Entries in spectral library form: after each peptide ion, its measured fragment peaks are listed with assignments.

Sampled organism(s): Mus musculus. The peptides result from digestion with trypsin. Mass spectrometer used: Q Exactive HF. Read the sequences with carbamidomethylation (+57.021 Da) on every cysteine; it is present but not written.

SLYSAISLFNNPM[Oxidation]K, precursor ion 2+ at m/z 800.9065
120.081/30 <imm. F>
129.102/16 <y1-H2O>
130.086/5 <y1-NH3>
136.076/79 <imm. Y>
141.102/6
147.113/7 <y1>
150.055/5
152.071/16
157.133/5
159.092/8
169.097/7
171.113/4
173.129/100 <a2>
173.143/5
175.120/5
178.051/12
183.077/5
200.103/15
201.123/52 <b2>
223.108/4 <internal-YS-CO>
233.092/7 <internal-YS-H2O>
243.133/4
245.097/4 <internal-PM[Oxidation]>
251.103/7 <internal-YS>
254.150/4 <internal-SAI-H2O>
270.145/4
272.162/5 <internal-SAI>
298.140/6
299.172/4
301.188/7
304.129/18
320.124/4
323.171/6
327.202/6 <y3-CH4SO>
341.183/23
346.174/4 <b3-H2O>
357.154/6
364.186/14 <b3>
373.192/4 <y3-H2O>
375.205/26 <internal-LFN>
391.202/28 <y3>
414.273/5
428.212/4
433.206/5 <b4-H2O>
472.225/5
486.235/13
489.245/7 <internal-LFNN>
502.227/5
504.245/19 <b5-H2O>
520.231/4
522.259/6 <b5>
541.298/6
584.348/5
603.294/7
617.333/5 <b6-H2O>
702.352/4 <y6-CH4SO>
750.355/15
766.355/18 <y6>
815.437/7 <y7-CH4SO>
863.446/7
879.437/7 <y7>
902.476/33 <y8-CH4SO>
950.475/36
966.467/37 <y8>
1012.541/5
1013.548/21
1015.557/8 <y9-CH4SO>
1063.557/8
1079.557/22 <y9>
1086.604/7
1112.622/14
1134.590/11
1150.584/16 <y10>
1173.633/8 <y11-CH4SO>
1221.625/17
1237.622/14 <y11>
1400.670/12 <y12>
P(correct): 0.99

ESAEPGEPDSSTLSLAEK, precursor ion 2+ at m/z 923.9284
127.087/14 <internal-PG-CO>
129.102/6 <y1-H2O>
130.086/4 <y1-NH3>
143.081/6
147.113/8 <y1>
155.081/27 <internal-PG>
159.077/4 <internal-SA>
171.076/5
175.119/5
187.072/17 <internal-GE>
199.071/8 <b2-H2O>
201.087/26 <internal-AE>
204.135/4
209.093/5 <internal-EP-H2O>
217.081/4 <b2>
224.103/16
227.102/5 <internal-EP>
242.113/7
256.129/15
270.108/29 <b3-H2O>
284.124/62 <internal-EPG>
288.118/15 <b3>
347.192/6 <y3>
371.154/6
390.211/4
406.206/4
417.161/6 <b4>
547.311/14 <y5>
574.294/6 <y11(2+)>
585.548/5
672.284/5
715.855/40 <y14(2+)>
747.367/5
772.356/33
842.412/7
872.424/5
888.484/22
906.492/46
935.502/21 <y9>
953.467/4
1010.492/6
1050.526/6 <y10>
1067.015/14
1114.541/5
1131.041/7
1147.583/100 <y11>
1333.644/19 <y13>
1334.630/6
1367.670/15
1369.659/8
1430.704/72 <y14>
1559.706/6
1579.706/5
1692.774/7
P(correct): 0.99

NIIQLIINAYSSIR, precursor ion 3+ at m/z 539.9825
118.798/12
120.081/17
133.085/17
136.075/42 <imm. Y>
183.111/13
200.139/86 <a2>
228.133/59 <b2>
242.149/25 <internal-IQ>
309.113/23
310.111/13
327.122/74
328.120/23
341.215/14 <b3>
355.233/27 <internal-IIQ>
462.265/74 <y4>
469.278/19 <b4>
522.013/20
582.360/53 <b5>
625.326/100 <y5>
695.441/14 <b6>
696.358/20 <y6>
810.406/72 <y7>
923.492/27 <y8>
P(correct): 0.99